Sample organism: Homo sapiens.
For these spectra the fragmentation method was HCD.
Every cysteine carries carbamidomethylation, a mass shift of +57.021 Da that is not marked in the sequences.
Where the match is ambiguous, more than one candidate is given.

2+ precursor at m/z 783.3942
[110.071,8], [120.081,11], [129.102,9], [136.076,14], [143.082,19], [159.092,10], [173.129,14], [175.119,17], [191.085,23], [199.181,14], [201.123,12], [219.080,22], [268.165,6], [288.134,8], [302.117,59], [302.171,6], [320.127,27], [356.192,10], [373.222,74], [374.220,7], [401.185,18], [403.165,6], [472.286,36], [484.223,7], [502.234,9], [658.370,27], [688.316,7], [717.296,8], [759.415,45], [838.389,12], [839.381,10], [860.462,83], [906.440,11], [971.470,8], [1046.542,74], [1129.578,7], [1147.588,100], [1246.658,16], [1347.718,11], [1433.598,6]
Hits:
- SMTVTWTTWVPTR - 0.99
PTMs: none; Chemical formula: C71H108N18O20S; Precursor error: +1.9 ppm; Backbone bonds with an ion: 10 of 12; Species: Homo sapiens; Precursor neutral mass: 1564.774 Da; Residues the ladder does not order: S1-M2, P11-T12
Ion assignments:
159.09 imm(W)
173.13 int TV-CO
175.12 y1
191.09 a2
201.12 int TV
219.08 b2
288.13 int TW
302.12 b3-H2O
302.17 int TVT
320.13 b3
356.19 y3-NH3
373.22 y3
401.19 b4-H2O
472.29 y4
502.23 b5-H2O
658.37 y5
688.32 b6-H2O
759.42 y6
860.46 y7
1046.54 y8
1129.58 y9-H2O
1147.59 y9
1246.66 y10
1347.72 y11